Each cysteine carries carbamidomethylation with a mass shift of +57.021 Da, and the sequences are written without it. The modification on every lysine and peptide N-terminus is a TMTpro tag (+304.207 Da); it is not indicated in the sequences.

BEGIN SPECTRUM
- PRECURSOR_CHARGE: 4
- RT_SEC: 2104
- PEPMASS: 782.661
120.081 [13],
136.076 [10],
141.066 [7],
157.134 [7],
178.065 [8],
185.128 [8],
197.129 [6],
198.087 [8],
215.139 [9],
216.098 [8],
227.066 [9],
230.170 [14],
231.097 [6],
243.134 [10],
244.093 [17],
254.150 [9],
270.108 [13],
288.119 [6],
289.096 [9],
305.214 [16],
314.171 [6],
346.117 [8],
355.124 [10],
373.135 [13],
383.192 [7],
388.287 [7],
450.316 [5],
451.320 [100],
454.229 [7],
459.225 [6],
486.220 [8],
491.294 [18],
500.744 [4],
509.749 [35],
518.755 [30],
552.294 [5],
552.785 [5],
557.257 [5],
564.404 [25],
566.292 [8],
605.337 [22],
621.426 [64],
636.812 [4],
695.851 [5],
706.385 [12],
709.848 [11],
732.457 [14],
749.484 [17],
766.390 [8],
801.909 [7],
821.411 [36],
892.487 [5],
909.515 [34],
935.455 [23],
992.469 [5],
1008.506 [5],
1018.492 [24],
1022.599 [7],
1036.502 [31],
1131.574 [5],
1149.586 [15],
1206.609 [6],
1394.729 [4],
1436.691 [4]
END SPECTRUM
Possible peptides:
1. WNTDNTLGTEIAIEDQICQGLK, 0.99
PTMs: only the fixed ones
Formula: C123[13C]14H221N31[15N]4O45S
Intensity explained: 73%
Bonds covered: 16 of 21
Precursor neutral mass: 3126.615 Da
Residues the ladder does not order: T9-E10, I11-I13, E14-Q16
Ions assigned: 451.320 = y1+, 621.426 = y3+, 821.411 = b4+, 909.515 = y5+, 1036.502 = b6+, 564.404 = y2+, 1018.492 = b6-H2O+, 935.455 = b5+, 605.337 = b2+, 491.294 = b1+, 244.093 = internal DQ, 749.484 = y4+, 305.214 = tag ion, 1149.586 = b7+, 732.457 = y4-NH3+, 373.135 = internal EDQ, 270.108 = internal GTE-H2O, 706.385 = b3+, 355.124 = internal EDQ-H2O, 243.134 = internal EI, 289.096 = internal CQ, 215.139 = internal TL, 185.128 = internal IA, 216.098 = internal NT, 198.087 = internal NT-H2O, 346.117 = internal CQG, 486.220 = internal IEDQ, 157.134 = internal IA-CO, 1022.599 = y6+, 231.097 = internal TE, 1206.609 = b8+, 197.129 = internal TL-H2O, 314.171 = internal EIA, 288.119 = internal GTE, 1131.574 = b7-H2O+, 892.487 = y5-NH3+, 1008.506 = a6+, 1394.729 = y9+, 1436.691 = b10+

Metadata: Species sampled: Mus musculus. Recorded for this sample: strain: C57BL/6J; material: embryonic heart ventricle; time: embryonic day 15.5; multiplexed genotypes: wild type and homozygous Actn2 p.Met228Thr (6 each). Proteins were subjected to digestion with trypsin. The data come from Q Exactive HF.